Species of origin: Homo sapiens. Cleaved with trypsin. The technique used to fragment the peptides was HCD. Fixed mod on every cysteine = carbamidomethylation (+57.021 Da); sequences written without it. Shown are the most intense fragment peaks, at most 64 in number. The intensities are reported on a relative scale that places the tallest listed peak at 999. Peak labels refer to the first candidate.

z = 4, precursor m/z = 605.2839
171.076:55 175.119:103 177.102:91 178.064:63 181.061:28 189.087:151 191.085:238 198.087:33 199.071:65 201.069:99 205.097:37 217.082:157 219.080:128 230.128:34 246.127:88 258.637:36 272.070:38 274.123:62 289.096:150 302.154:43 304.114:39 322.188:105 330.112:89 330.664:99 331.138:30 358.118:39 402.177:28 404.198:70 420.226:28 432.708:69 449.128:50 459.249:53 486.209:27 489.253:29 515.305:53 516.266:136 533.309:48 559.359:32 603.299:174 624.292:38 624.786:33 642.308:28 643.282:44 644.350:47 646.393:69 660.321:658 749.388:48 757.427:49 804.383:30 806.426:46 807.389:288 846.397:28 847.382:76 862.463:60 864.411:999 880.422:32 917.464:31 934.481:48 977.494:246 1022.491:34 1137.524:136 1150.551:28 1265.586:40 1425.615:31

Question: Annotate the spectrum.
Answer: y1 = 175.119; y2 = 322.188; y3 = 459.249; y3^2 = 230.128; y4 = 516.266; y4^2 = 258.637; y5 = 603.299; y5^2 = 302.154; y6 = 660.321; y6^2 = 330.664; y7 = 807.389; y7^2 = 404.198; y8 = 864.411; y8^2 = 432.708; y9 = 977.494; y9^2 = 489.253; y10 = 1137.524; y11 = 1265.586; y12 = 1425.615; b2 = 219.080; b8 = 880.422; y6-18 = 642.308; y8-18 = 846.397; y8-17 = 847.382; y11-18^2 = 624.292; y11-17^2 = 624.786; b2-18 = 201.069; b3-18 = 330.112; a2 = 191.085; int. GF-28 = 177.102; int. SE-28 = 189.087; int. SE-18 = 199.071; int. GF = 205.097; int. SE = 217.082; int. LC-28 = 246.127; int. LC = 274.123; int. CQ = 289.096; int. SES = 304.114; int. LCQ = 402.177; int. SGFK = 420.226; int. CQC = 449.128

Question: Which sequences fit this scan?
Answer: MSESGFKLLCQCLGFGSGHFR
Match confidence: firm, 99%